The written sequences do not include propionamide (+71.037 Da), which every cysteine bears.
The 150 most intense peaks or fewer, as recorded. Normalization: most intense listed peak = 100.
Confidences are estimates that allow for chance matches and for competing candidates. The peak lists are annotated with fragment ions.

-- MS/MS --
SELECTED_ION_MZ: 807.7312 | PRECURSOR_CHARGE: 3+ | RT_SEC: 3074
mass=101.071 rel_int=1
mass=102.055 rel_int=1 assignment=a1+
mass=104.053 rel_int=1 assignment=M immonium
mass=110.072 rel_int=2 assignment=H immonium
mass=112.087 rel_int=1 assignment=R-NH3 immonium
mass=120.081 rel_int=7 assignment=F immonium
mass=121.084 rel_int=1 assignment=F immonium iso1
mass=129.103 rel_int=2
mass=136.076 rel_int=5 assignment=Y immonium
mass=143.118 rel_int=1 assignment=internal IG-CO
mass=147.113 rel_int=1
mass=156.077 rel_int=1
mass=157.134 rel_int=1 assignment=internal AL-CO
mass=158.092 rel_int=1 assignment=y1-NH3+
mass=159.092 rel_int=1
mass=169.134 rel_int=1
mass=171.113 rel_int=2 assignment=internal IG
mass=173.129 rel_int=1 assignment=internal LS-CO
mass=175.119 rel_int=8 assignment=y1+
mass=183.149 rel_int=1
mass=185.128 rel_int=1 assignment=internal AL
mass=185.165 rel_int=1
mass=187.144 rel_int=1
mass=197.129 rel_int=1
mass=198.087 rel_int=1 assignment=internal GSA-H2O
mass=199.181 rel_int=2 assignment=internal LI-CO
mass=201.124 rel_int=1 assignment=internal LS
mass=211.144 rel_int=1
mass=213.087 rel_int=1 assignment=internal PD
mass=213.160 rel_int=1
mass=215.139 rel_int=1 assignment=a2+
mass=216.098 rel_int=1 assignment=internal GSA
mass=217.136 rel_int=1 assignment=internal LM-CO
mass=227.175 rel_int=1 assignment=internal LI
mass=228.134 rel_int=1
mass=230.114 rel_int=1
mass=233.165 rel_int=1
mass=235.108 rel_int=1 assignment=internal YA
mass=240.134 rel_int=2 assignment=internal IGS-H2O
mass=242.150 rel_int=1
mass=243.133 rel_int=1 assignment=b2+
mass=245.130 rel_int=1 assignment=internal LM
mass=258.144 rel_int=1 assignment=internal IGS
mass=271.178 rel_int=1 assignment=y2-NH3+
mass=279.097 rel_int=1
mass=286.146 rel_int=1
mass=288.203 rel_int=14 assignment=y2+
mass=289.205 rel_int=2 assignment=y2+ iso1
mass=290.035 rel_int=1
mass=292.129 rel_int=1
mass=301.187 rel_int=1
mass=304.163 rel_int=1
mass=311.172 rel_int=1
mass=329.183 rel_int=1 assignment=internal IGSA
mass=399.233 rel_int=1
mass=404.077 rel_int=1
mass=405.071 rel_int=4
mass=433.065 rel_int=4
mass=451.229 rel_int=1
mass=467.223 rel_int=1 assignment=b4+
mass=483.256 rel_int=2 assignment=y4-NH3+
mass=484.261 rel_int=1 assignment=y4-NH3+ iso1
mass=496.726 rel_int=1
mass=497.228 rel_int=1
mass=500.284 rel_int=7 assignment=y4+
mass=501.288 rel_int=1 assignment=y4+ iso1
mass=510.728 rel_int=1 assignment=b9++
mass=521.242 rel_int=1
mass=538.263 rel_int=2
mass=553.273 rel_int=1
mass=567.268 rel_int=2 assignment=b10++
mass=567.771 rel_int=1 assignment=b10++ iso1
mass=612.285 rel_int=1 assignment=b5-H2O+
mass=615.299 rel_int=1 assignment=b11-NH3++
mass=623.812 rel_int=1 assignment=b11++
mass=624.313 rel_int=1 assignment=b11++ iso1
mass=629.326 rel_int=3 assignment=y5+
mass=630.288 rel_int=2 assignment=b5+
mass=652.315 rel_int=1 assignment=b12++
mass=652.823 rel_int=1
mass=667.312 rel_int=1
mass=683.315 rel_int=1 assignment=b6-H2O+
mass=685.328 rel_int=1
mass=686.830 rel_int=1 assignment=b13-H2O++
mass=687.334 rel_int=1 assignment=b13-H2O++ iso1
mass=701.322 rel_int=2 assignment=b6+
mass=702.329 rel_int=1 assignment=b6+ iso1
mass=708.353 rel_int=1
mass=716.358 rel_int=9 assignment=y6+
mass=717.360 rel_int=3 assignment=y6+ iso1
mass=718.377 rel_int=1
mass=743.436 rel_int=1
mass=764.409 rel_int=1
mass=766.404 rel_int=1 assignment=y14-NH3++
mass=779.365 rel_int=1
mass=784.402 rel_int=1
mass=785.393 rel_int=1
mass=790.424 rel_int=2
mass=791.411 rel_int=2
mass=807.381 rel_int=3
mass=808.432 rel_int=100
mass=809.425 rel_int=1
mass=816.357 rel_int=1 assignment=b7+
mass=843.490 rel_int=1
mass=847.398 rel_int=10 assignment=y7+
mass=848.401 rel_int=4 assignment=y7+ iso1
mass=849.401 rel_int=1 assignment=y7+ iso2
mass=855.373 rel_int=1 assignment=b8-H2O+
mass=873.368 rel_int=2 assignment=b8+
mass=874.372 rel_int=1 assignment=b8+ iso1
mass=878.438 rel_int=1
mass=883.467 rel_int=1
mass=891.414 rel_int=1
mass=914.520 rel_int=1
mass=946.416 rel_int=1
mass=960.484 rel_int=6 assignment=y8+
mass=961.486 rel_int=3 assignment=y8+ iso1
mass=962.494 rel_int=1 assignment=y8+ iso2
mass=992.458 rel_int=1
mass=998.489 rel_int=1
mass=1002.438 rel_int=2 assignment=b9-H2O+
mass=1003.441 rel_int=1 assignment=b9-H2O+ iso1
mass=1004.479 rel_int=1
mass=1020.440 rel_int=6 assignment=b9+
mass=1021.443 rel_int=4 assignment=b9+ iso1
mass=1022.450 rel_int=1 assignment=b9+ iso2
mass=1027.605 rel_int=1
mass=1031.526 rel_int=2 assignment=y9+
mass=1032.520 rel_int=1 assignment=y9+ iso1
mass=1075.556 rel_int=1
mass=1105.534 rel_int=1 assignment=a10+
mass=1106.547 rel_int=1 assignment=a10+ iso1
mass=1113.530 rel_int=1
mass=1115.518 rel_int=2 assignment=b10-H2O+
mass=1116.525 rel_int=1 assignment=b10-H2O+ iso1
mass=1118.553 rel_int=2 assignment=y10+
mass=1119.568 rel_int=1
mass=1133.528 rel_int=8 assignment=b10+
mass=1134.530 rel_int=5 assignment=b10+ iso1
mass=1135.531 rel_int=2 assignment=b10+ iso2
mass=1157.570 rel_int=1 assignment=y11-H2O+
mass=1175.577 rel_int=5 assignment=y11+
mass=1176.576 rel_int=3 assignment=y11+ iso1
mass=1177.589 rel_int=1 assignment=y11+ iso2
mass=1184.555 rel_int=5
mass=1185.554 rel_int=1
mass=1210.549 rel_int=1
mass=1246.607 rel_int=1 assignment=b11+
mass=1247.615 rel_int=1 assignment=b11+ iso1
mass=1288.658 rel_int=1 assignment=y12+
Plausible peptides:
  ELSHYAN[+0.9840]GFLIGSALMSEPDLR, high, 98%
PTMs: deamidation on N7 | Chemical formula: C107H165N27O35S | Precursor mass error: +1.5 ppm | Bond coverage: 18 of 21 | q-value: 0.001

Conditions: Proteins were subjected to digestion with trypsin. Instrument for these spectra: Q Exactive.